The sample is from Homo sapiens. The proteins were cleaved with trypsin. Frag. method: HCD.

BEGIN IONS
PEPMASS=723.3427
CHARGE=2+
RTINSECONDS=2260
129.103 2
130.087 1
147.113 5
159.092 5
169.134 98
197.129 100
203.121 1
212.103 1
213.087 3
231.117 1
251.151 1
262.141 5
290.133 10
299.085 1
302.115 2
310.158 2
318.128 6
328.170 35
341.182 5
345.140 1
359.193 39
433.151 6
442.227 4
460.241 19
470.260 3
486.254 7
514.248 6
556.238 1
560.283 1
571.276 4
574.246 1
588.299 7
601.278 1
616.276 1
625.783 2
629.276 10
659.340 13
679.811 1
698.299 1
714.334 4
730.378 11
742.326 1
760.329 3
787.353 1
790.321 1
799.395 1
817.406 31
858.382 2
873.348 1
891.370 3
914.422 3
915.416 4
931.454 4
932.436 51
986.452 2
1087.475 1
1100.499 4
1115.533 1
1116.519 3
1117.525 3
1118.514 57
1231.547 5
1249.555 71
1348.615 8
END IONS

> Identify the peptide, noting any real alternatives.
PVMWN[+0.9840]SAAQTPDK (prob. 99%)

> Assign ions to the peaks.
b(2) at 197.129; a(2) at 169.134; y(11) at 1249.555; y(10) at 1118.514; y(9) at 932.436; y(3) at 359.193; b(3) at 328.170; y(8) at 817.406; y(4) at 460.241; y(6) at 659.340; y(7) at 730.378; b(5) at 629.276; int(MW-CO) at 290.133; y(12) at 1348.615; a(4) at 486.254; y(5) at 588.299; int(MW) at 318.128; b(4) at 514.248; y(11)-H2O at 1231.547; y(1) at 147.113; y(2) at 262.141; immonium W at 159.092; y(3)-H2O at 341.182; y(9)-NH3 at 915.416; y(10)-H2O at 1100.499; y(5)-NH3 at 571.276; precursor-H2O++ at 714.334; y(4)-H2O at 442.227; y(9)-H2O at 914.422; int(PD) at 213.087; b(8) at 858.382; b(3)-H2O at 310.158; int(WN[+0.9840]) at 302.115; b(9) at 986.452; y(1)-H2O at 129.103; y(8)-H2O at 799.395; y(1)-NH3 at 130.087; int(VM-CO) at 203.121; b(6)-H2O at 698.299; a(5) at 601.278; int(VM) at 231.117; int(N[+0.9840]SAA) at 345.140; y(11)-H2O++ at 616.276; b(7) at 787.353

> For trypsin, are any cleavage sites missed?
Zero.

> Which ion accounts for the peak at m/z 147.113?
The signal at m/z 147.113 is annotated y(1): the last residue (K), charge 1+.